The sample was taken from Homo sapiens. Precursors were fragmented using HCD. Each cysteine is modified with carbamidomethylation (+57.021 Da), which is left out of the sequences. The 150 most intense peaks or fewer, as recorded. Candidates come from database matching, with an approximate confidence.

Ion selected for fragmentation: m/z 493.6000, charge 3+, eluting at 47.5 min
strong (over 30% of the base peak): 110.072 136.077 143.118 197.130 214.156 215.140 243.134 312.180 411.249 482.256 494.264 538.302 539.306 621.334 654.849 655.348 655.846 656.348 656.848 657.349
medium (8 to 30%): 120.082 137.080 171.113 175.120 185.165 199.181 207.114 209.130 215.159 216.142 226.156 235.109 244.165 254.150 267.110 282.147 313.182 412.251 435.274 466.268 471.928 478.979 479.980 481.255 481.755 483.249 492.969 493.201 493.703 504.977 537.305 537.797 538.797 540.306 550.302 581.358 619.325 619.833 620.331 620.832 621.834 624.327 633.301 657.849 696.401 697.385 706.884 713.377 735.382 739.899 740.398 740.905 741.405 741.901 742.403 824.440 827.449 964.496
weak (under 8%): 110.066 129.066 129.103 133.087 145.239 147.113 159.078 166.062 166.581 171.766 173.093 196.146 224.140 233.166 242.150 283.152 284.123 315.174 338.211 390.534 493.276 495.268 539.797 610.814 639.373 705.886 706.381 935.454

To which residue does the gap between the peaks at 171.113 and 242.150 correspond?
The gap amounts to 71.037; the matching residue is alanine (A) at residue mass 71.037.

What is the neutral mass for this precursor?
M = (m/z − 1.00728) × 3 = 1477.778 Da.

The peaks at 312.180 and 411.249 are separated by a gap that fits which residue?
The gap amounts to 99.069; the matching residue is valine (V) at residue mass 99.068.

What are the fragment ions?
H immonium = 110.07 | Y immonium = 136.08 | Y immonium M+1 = 137.08 | a2 = 143.12 | b2 = 171.11 | y1 = 175.12 | a3 = 214.16 | a3 M+1 = 215.16 | b3-18 = 224.14 | b3 = 242.15 | y2 = 312.18 | y2 M+1 = 313.18 | y3 = 411.25 | y3 M+1 = 412.25 | y8^2 = 481.26 | y9^2 = 537.80 | y5 = 581.36 | y10-17^2 = 610.81 | y10^2 = 619.33 | y11^2 = 654.85 | y11^2 M+1 = 655.35 | y11^2 M+2 = 655.85 | parent^2 = 739.90 | parent^2 M+1 = 740.40 | parent^2 M+2 = 740.91 | parent^2 M+3 = 741.41 | y7 = 824.44

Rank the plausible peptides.
AVAYLHENGIVHR (good)

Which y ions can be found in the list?
y1, y2, y3, y5, y7, y8, y9, y10 and y11.

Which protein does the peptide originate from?
Calcium/calmodulin-dependent protein kinase type IV (CAMK4, Q16566), residues 151 to 163.

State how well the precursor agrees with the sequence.
We calculate m/z 493.6003, so the error is -0.6 ppm.